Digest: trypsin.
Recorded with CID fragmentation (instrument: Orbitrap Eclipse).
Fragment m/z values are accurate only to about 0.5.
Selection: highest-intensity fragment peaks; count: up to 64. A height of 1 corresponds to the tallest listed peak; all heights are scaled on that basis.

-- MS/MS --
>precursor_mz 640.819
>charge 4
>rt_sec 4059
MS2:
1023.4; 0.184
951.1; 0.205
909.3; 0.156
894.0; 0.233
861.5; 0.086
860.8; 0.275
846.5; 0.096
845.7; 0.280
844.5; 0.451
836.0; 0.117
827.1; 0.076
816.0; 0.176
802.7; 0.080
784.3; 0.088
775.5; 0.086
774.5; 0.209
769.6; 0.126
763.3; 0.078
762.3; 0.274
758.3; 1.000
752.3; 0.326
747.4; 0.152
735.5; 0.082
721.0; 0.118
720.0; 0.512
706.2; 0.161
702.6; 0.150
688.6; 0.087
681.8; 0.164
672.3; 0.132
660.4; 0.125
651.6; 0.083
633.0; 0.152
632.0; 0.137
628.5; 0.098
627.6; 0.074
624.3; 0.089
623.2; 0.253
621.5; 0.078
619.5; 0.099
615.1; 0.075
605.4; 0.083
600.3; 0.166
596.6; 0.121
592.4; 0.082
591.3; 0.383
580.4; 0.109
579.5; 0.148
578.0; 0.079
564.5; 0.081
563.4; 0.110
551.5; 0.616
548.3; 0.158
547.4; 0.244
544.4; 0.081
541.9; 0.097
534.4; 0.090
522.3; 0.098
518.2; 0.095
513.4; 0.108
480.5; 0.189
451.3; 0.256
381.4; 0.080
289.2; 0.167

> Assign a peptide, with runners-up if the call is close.
[TMTpro]-EIINVGHSFHVNFEDNDNR - 99%

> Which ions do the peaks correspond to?
289.2 -> y2, 518.2 -> y4, 534.4 -> b7++, 547.4 -> b2, 551.5 -> b12+++, 578.0 -> b8++, 615.1 -> y5-H2O, 621.5 -> y10-H2O++, 651.6 -> b9++, 660.4 -> b3, 720.0 -> b10++, 747.4 -> y12++, 758.3 -> b17+++, 762.3 -> y6, 763.3 -> y6 isotope, 769.6 -> b11++, 774.5 -> b4, 775.5 -> b4 isotope, 816.0 -> y13++, 844.5 -> y14++, 894.0 -> y15++, 909.3 -> y7, 951.1 -> y16++, 1023.4 -> y8